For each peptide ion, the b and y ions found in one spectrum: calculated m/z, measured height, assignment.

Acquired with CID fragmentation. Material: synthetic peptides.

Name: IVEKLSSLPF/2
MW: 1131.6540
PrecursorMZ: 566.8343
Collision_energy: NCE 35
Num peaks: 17
213.160 60 b2
263.139 729 y2
342.202 20 b3
376.223 50 y3
463.255 40 y4
470.297 50 b4
484.295 80 b9(2+)
510.292 40 y9(2+)
550.287 40 y5
583.381 40 b5
663.371 20 y6
670.413 120 b6
757.445 50 b7
791.466 40 y7
870.529 999 b8
920.509 310 y8
1019.577 10 y9

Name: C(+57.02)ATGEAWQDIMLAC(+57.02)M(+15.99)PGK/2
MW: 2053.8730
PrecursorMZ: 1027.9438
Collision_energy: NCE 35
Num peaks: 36
301.187 120 y3
333.123 30 b3
390.144 30 b4
448.222 170 y4
519.187 90 b5
576.267 10 y10(2+)
590.224 120 b6
608.253 450 y5
640.296 40 y11(2+)
679.290 879 y6
733.335 40 y12(2+)
768.854 100 y13(2+)
776.303 210 b7
792.374 829 y7
833.375 30 y14(2+)
861.886 90 y15(2+)
904.362 230 b8
912.410 210 y16(2+)
923.415 999 y8
947.928 50 y17(2+)
1019.389 200 b9
1036.499 150 y9
1132.473 380 b10
1151.526 589 y10
1263.513 370 b11
1279.584 679 y11
1376.597 519 b12
1447.634 420 b13
1465.664 709 y12
1536.701 410 y13
1607.665 160 b14
1665.743 70 y14
1722.765 90 y15
1754.700 270 b15
1823.812 40 y16
1908.775 10 b17

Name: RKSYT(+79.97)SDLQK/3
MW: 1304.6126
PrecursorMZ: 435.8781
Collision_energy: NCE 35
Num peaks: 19
147.113 277 y1
268.153 277 b4(2+)
275.171 55 y2
285.203 111 b2
295.661 500 y5(2+)
358.660 166 b5(2+)
372.235 166 b3
386.168 166 y6(2+)
388.255 999 y3
402.176 333 b6(2+)
459.689 888 b7(2+)
467.700 500 y7(2+)
503.282 166 y4
511.216 55 y8(2+)
516.232 222 b8(2+)
535.299 166 b4
575.263 111 y9(2+)
580.261 388 b9(2+)
590.314 721 y5